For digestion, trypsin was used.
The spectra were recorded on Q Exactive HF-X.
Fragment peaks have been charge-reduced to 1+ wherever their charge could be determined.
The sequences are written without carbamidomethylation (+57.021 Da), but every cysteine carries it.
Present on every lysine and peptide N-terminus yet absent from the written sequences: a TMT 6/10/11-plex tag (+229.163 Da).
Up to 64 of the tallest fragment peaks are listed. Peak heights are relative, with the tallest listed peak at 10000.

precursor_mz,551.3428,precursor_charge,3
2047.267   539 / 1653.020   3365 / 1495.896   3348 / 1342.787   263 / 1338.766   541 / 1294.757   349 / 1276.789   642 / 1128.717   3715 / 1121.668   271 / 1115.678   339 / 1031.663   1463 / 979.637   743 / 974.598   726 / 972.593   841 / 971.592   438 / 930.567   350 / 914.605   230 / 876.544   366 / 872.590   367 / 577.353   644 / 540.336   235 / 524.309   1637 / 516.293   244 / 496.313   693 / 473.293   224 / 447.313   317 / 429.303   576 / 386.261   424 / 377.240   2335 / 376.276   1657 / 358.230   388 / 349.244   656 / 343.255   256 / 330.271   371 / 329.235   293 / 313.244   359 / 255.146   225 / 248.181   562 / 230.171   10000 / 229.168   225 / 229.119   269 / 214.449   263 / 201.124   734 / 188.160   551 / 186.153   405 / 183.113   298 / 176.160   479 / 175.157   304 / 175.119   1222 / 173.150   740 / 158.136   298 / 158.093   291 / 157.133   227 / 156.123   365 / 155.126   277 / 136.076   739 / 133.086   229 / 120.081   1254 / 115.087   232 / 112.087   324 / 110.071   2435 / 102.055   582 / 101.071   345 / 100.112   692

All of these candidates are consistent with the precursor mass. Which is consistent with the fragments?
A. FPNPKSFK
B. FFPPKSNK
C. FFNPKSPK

The peptide is FFPPKSNK (B).

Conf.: very high
Marked peaks: imm. F at 120.081, tag ion at 230.171, a(1) at 349.244, y(1) at 376.276, b(1) at 377.240, y(2)-NH3 at 473.293, a(2) at 496.313, b(2) at 524.309, y(3) at 577.353, y(5) at 1031.663, y(6) at 1128.717